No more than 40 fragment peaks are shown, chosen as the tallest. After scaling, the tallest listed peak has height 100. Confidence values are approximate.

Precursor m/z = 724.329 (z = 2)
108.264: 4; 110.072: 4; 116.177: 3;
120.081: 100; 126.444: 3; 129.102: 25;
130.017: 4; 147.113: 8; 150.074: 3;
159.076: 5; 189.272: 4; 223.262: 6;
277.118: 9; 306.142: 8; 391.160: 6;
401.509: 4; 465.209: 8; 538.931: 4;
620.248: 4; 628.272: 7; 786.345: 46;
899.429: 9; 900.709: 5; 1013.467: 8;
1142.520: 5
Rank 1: TGFENLSAYC[+57.0215]ASK
Confidence: 99%
Other contenders: none in contention
Modified residues: carbamidomethylation on C10
Share of listed intensity explained: 84%
Cleavages seen: 8 of 12
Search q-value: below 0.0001
Neutral mass: 1446.643 Da
Residues whose order the peaks leave open: T1-G2, S7-A8, C10-S12
Peak labels: {"y1 +K": 147.113, "y4 +C[+57.0215]AS": 465.209, "y5 +Y": 628.272, "y7 +SA": 786.345, "y8 +L": 899.429, "y9 +N": 1013.467, "y10 +E": 1142.520, "b2 +TG": 159.076, "b3 +F": 306.142, "y1-H2O": 129.102, "int FE": 277.118, "int FEN": 391.160, "F immonium": 120.081}

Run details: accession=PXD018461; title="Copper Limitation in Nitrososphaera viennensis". The biological source of the sample is Nitrososphaera viennensis EN76. The sample: strain: EN76; material: cells; treatment: copper limitation (TETA chelator); time: 13 days; extract: TRIzol protein extract. Proteolysis: trypsin. Instrument used: Q Exactive Plus. Note that fragments of known charge are reported as if singly charged.